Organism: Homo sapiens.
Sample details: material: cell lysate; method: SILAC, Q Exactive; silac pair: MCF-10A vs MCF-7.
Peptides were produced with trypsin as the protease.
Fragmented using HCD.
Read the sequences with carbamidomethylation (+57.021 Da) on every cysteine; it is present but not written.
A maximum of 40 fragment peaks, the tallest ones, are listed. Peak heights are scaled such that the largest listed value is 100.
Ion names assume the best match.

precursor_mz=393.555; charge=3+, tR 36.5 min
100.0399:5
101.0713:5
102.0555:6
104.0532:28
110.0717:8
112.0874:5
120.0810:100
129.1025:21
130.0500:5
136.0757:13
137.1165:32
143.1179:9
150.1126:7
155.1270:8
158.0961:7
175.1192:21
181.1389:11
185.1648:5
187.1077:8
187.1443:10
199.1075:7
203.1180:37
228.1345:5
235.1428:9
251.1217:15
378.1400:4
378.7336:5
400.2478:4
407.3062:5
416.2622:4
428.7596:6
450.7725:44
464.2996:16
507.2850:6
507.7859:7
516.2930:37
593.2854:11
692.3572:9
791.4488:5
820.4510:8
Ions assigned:
y_1	175.1192
y_3	416.2622
y_6²⁺	400.2478
y_7²⁺	450.7725
y_8²⁺	516.2930
y_8-H2O²⁺	507.2850
a_2	251.1217
Imm-Q	101.0713
Imm-M	104.0532
Imm-R-NH3	112.0874
Imm-F	120.0810
y_8-H2O²⁺ iso1	507.7859
Best match: FMTNRLLQR
Confidence: 99%
Formula: C51H87N17O13S
Monoisotopic mass: 1177.6390 Da
Cleavages seen: 5 of 8
Protein: Small ribosomal subunit protein eS24 (RPS24, P62847)
Protein positions: 12-20
Measured neutral mass: 1177.643 Da
Order not shown by the fragments: N4-L6, L7-Q8